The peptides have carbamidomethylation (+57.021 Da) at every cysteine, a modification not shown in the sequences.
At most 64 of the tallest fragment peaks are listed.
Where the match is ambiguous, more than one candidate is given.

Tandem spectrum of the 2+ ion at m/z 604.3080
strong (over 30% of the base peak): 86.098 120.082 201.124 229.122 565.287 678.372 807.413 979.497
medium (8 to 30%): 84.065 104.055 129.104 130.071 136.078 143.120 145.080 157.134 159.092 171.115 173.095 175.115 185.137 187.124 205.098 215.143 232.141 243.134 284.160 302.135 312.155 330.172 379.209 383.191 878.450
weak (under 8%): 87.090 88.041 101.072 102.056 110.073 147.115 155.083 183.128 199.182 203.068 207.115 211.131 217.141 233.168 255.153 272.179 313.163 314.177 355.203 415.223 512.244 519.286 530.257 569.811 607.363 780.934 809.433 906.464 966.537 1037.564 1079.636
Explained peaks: 232.141 = y2 +GR; 379.209 = y3 +F; 565.287 = y4 +W; 678.372 = y5 +I; 807.413 = y6 +E; 878.450 = y7 +A; 979.497 = y8 +T; 312.155 = b3-H2O; 383.191 = b4-H2O; 88.041 = a1; 201.124 = a2; 205.098 = int FG; 243.134 = int EI; 302.135 = int TAE; 86.098 = imm(L/I); 102.056 = imm(E); 120.082 = imm(F); 159.092 = imm(W)
Ranked matches:
1) DLTAEIWFGR, 99%
PTMs: none | Elemental formula: C56H82N14O16 | Bond coverage: 7 of 9 | Taxon: Escherichia coli | Precursor neutral mass: 1206.601 Da | Order taken from the database: D1-L2, G9-R10

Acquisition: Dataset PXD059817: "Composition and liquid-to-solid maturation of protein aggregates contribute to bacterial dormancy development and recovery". Organism(s): Escherichia coli. Experimental condition: material: cells; extract: insoluble protein aggregates (detergent-washed pellet). The proteins underwent trypsin digestion. Run on Q Exactive HF.